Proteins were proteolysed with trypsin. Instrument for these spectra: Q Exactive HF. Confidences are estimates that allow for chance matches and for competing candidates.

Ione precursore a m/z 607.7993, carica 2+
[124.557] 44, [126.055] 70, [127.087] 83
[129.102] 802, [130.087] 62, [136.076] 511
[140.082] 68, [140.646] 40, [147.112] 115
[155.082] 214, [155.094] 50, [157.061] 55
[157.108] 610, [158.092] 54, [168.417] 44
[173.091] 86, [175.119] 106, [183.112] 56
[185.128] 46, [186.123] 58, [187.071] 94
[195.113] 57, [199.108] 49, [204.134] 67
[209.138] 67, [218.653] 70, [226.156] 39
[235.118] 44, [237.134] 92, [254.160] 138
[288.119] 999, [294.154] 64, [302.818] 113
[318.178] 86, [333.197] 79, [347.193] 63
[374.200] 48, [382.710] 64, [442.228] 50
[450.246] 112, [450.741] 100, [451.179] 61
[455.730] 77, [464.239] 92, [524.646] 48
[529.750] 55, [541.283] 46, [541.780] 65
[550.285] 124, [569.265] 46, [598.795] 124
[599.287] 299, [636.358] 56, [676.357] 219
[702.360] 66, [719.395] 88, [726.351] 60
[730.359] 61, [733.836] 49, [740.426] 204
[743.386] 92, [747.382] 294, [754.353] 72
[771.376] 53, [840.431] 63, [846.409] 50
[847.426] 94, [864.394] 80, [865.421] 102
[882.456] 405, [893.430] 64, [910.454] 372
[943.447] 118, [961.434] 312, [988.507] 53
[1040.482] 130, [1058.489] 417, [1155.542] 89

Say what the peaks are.
y3 +PGD 288.119 | y4 +Y 451.179 | y8 864.394 | y9 +P 961.434 | y10 +P 1058.489 | y10²⁺ 529.750 | b2 +RP 254.160 | b6²⁺ 347.193 | b7²⁺ +A 382.710 | b8²⁺ +Y 464.239 | b10²⁺ +PG 541.283 | y10-H2O 1040.482 | b2-NH3 237.134 | b6-NH3 676.357 | b7-NH3 747.382 | b7-NH3²⁺ 374.200 | b8-NH3 910.454 | b8-NH3²⁺ 455.730 | prec-H2O²⁺ 598.795 | prec-NH3²⁺ 599.287 | PG-CO internal 127.087 | PG internal 155.082 | PP internal 195.113 | Imm-Y 136.076

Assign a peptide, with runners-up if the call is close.
RPPGREAYPGD
Certainty: 99%
Not ruled out: none found

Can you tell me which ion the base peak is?
Ion: y3. m/z: 288.119. Corresponds to the last 3 residues (PGD), charge 1+.

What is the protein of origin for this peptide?
ATP synthase subunit alpha (An16g07410, A0A254U3Q8, Aspergillus niger), residues 333 to 343 (shared; other genes: 8).